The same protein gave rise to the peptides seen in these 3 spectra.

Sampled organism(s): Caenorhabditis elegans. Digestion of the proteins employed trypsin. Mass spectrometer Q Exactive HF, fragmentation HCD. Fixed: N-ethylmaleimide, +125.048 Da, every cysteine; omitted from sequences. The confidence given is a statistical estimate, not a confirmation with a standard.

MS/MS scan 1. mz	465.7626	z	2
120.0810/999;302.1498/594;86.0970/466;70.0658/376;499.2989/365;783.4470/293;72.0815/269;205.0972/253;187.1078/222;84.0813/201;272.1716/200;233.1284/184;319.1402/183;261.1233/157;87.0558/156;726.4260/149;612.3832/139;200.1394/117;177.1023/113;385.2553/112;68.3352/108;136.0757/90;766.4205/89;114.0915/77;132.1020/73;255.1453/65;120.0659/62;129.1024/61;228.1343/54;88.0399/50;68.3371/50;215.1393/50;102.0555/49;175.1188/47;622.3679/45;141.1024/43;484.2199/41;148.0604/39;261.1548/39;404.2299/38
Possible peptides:
* FGNINLPR | 0.99
Fragment annotation: 120.0810 = F immonium | 86.0970 = L/I immonium | 70.0658 = P immonium | 499.2989 = y4 | 783.4470 = y7 | 205.0972 = b2 | 272.1716 = y2 | 319.1402 = b3 | 87.0558 = N immonium | 726.4260 = y6 | 612.3832 = y5 | 200.1394 = internal NI-28 | 177.1023 = a2 | 385.2553 = y3 | 766.4205 = y7-17 | 255.1453 = y2-17 | 228.1343 = internal NI | 175.1188 = y1

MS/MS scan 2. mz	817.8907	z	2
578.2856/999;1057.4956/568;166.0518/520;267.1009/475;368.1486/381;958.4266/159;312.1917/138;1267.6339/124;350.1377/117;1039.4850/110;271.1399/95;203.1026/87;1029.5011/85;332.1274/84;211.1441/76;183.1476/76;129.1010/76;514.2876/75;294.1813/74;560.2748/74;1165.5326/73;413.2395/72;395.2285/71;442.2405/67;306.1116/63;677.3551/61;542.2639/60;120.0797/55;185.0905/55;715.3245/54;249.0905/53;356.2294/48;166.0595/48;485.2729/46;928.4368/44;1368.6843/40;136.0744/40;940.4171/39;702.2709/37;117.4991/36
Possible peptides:
* LK(gg)EDDGWVPITTM(ox) | 0.99
Fragment annotation: 578.2856 = y5 | 1057.4956 = b8 | 166.0518 = y1 | 267.1009 = y2 | 368.1486 = y3 | 958.4266 = b7 | 312.1917 = internal PIT | 1267.6339 = b10 | 350.1377 = y3-18 | 1039.4850 = b8-18 | 203.1026 = y2-64 | 1029.5011 = a8 | 211.1441 = internal PI | 183.1476 = internal PI-28 | 514.2876 = y5-64 | 294.1813 = internal PIT-18 | 560.2748 = y5-18 | 413.2395 = internal PITT | 677.3551 = y6 | 715.3245 = b5 | 249.0905 = y2-18 | 356.2294 = b2 | 485.2729 = b3 | 1368.6843 = b11 | 940.4171 = b7-18

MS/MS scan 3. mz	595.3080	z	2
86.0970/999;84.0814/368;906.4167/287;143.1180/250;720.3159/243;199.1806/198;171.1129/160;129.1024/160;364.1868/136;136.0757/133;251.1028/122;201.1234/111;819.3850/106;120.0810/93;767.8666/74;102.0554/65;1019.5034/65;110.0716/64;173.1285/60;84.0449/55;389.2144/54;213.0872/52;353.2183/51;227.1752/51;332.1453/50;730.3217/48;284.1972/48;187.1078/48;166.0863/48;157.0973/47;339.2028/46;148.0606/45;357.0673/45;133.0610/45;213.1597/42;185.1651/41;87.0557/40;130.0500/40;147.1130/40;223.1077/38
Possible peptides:
* GIISVSEDNQK | 0.99
Fragment annotation: 86.0970 = L/I immonium | 84.0814 = K-17 immonium | 906.4167 = y8 | 143.1180 = a2 | 720.3159 = y6 | 199.1806 = internal II-28 | 171.1129 = b2 | 129.1024 = y1-18 | 201.1234 = internal IS | 819.3850 = y7 | 102.0554 = E immonium | 1019.5034 = y9 | 173.1285 = internal IS-28 | 84.0449 = E-18 immonium | 389.2144 = y3 | 353.2183 = b4-18 | 227.1752 = internal II | 284.1972 = b3 | 187.1078 = internal SV | 87.0557 = N immonium | 147.1130 = y1

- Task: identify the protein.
  Lupus La protein (ssb-1, O01806).

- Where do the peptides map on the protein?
  FGNINLPR (24-31), LKEDDGWVPITTM (39-51), GIISVSEDNQK (77-87).

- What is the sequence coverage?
  32 of 396 amino acid residues (8%).